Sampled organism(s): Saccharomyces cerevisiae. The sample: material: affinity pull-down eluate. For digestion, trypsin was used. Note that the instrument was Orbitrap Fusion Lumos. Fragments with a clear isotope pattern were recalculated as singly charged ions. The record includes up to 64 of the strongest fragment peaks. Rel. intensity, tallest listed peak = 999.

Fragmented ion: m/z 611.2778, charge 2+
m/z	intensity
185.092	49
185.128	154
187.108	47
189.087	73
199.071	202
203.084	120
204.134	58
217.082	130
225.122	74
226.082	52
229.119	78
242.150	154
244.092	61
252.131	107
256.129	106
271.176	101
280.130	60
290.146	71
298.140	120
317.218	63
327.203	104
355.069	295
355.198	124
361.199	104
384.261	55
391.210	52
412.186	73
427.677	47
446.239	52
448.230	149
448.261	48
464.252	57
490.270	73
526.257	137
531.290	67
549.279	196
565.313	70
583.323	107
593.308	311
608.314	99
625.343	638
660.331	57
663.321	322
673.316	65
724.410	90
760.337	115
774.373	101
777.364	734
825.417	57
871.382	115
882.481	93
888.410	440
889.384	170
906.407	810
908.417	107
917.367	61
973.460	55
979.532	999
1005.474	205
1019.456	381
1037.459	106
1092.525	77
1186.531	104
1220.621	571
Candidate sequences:
1. ESVENNTSWR, 99%
Modifications: none; Molecular formula: C50H76N16O20; Calculated monoisotopic mass: 1220.5422 Da; Precursor error: -0.9 ppm; Intensity explained: 32%; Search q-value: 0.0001; Species: Saccharomyces cerevisiae; Observed mass: 1220.541 Da; Order not fixed by the main ion series: E1-S2, W9-R10
Assignments:
a2 189.087
b2-H2O 199.071
b2 217.082
b3-H2O 298.140
y2 361.199
y3 448.230
y4 549.279
y5 663.321
y6-NH3 760.337
y6 777.364
y7-NH3 889.384
y7 906.407
y8 1005.474